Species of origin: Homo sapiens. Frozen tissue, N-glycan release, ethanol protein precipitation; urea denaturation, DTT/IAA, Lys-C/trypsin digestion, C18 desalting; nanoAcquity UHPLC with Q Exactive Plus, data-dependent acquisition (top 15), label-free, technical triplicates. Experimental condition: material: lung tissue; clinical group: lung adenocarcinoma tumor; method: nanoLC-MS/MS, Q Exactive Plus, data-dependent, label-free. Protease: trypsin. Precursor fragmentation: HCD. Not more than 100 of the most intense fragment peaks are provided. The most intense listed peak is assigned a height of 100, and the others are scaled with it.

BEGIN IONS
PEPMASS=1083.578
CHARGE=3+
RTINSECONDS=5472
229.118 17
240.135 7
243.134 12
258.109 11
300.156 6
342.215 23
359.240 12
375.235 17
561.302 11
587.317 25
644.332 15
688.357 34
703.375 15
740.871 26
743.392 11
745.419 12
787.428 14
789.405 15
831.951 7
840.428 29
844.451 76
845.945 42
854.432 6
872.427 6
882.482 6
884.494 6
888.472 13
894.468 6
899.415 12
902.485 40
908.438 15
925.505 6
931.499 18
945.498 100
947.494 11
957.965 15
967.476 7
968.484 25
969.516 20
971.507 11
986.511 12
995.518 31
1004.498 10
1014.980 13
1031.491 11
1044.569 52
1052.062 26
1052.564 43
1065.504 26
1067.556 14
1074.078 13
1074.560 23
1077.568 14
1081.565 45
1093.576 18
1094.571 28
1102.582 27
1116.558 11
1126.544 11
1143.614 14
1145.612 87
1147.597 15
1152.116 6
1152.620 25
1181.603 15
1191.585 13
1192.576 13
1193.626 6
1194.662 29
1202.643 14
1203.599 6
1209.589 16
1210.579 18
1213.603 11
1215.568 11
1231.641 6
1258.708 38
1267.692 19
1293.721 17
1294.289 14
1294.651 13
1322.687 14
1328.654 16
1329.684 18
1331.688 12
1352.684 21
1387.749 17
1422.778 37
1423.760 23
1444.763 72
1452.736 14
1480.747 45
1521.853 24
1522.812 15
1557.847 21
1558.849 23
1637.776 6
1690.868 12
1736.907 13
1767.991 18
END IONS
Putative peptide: KEEPPRPEFLEQPLLGELTVTGVTPDSLR via the M+1 peak, strong
Elemental formula: C145H235N37O47
Backbone bonds with an ion: 15 of 28
Protein match: Tenascin-X (TNXB, P22105)
Protein positions: 1250-1278
Measured neutral mass: 3247.712 Da (M+1 peak)
Stretches of unproven order: K1-E11, P25-D26, S27-R29
Fragment assignments: 375.235 (y3+ +SLR); 587.317 (y5+ +PD); 688.357 (y6+ +T); 787.428 (y7+ +V); 844.451 (y8+ +G); 945.498 (y9+ +T); 1044.569 (y10+ +V); 1145.612 (y11+ +T); 1258.708 (y12+ +L); 1387.749 (y13+ +E); 1444.763 (y14+ +G); 1557.847 (y15+ +L); 1767.991 (y17+ +PL); 884.494 (y17++); 1352.684 (b11+); 1480.747 (b12+ +Q); 740.871 (b12++); 789.405 (b13++ +P); 1690.868 (b14+ +L); 845.945 (b14++); 902.485 (b15++ +L); 995.518 (b17++ +GE); 1052.062 (b18++ +L); 1102.582 (b19++ +T); 1152.116 (b20++ +V); 1202.643 (b21++ +T); 240.135 (b2-H2O+); 986.511 (b17-H2O++); 1093.576 (b19-H2O++); 1143.614 (b20-NH3++); 1193.626 (b21-H2O++); 1322.687 (b24-NH3++); 1077.568 (precursor-NH3+++); 243.134 (int LE); 258.109 (int EQ); 300.156 (int LGE); 1052.564 (b18++ 13C); 1152.620 (b20++ 13C); 1558.849 (y15+ 13C)